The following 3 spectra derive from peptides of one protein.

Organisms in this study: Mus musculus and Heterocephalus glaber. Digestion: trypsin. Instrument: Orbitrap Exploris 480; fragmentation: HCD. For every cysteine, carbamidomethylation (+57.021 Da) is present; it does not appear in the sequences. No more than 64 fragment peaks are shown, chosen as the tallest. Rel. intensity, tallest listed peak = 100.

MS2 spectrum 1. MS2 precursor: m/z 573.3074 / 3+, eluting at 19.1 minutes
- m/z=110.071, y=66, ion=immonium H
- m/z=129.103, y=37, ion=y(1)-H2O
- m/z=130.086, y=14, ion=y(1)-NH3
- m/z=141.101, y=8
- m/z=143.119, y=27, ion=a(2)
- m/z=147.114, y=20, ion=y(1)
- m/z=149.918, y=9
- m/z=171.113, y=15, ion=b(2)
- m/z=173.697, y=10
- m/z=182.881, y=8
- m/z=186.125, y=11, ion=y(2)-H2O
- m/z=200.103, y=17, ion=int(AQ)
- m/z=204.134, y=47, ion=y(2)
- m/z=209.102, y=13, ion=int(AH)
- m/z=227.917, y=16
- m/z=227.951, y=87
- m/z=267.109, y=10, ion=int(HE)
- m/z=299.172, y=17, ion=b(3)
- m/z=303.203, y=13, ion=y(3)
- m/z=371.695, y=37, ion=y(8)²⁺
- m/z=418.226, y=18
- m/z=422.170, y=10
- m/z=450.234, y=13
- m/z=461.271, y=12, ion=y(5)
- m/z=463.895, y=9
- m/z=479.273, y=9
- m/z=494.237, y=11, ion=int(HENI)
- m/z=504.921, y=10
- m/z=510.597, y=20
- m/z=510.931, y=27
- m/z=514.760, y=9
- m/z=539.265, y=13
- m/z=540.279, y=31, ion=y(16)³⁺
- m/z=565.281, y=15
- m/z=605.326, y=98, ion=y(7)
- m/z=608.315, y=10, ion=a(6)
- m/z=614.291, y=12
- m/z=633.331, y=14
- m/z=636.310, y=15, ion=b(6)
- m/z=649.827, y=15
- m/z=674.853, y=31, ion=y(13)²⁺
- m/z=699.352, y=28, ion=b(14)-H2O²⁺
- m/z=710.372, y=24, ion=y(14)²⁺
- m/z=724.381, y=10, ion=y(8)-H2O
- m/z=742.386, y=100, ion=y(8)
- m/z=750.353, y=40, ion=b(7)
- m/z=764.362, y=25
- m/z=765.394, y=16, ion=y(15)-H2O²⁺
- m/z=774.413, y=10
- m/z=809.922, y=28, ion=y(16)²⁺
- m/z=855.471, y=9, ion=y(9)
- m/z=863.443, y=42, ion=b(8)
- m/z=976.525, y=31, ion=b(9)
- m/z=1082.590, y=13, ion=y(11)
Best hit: VAQAHENIIHGSGTVGK
Chance of being right: 99%

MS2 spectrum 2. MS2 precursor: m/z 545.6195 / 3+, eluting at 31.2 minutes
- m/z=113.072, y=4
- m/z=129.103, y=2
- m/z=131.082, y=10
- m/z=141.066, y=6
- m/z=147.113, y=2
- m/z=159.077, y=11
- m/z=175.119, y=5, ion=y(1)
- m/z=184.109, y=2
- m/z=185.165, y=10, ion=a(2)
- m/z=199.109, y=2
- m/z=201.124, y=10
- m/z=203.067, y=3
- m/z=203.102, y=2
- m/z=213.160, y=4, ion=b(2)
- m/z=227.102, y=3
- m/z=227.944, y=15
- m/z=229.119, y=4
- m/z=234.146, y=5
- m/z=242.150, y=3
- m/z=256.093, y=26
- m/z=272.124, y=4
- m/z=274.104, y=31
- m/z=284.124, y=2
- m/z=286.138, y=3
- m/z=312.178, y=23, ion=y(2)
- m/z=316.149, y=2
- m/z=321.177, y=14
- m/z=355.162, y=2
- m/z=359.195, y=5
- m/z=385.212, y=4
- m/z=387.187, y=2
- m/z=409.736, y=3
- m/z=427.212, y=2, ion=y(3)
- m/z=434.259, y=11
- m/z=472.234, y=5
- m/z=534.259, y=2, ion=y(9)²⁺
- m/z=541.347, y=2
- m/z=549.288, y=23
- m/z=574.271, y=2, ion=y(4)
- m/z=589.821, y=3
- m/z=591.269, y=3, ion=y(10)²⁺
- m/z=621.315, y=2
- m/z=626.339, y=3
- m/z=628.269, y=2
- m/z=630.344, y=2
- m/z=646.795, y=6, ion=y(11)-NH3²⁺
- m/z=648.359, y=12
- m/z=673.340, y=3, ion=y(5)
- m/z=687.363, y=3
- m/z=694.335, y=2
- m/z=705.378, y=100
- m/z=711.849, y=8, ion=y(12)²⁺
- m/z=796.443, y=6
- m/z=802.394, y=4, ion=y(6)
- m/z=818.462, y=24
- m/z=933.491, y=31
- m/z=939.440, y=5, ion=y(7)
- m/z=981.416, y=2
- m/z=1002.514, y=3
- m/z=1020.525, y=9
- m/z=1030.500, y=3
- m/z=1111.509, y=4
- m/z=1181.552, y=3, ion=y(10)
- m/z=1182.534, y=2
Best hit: IVLQNGAHEVFDHR
Chance of being right: 99%
Probably mixed in: ASDLGVDLSSK, 2+, precursor 546.28. Ions: 147.113 [y(1)], 159.077 [b(2)], 234.146 [y(2)], 274.104 [b(3)], 321.177 [y(3)], 387.187 [b(4)], 434.259 [y(4)], 549.288 [y(5)], 648.359 [y(6)], 705.378 [y(7)], 818.462 [y(8)], 933.491 [y(9)], 1020.525 [y(10)]

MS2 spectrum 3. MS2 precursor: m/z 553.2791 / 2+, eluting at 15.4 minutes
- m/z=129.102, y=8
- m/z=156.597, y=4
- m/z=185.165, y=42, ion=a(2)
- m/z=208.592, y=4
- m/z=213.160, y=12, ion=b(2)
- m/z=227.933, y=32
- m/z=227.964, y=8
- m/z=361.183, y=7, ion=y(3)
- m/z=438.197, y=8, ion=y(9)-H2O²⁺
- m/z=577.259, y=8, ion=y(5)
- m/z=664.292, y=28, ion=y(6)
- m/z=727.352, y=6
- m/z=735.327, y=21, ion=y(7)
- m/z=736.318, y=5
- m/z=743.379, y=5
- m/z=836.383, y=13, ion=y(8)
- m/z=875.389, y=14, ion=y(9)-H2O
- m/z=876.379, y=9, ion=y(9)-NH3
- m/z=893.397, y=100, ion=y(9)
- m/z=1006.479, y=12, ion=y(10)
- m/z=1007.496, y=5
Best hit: VLGTASSEEGR
Chance of being right: 99%

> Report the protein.
Quinone oxidoreductase (CRYZ, A0A0P6JBQ4, Heterocephalus glaber).

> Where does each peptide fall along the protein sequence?
VLGTASSEEGR (176-186), IVLQNGAHEVFDHR (188-201), VAQAHENIIHGSGTVGK (308-324).

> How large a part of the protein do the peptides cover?
42 of the 329 residues, or 13%.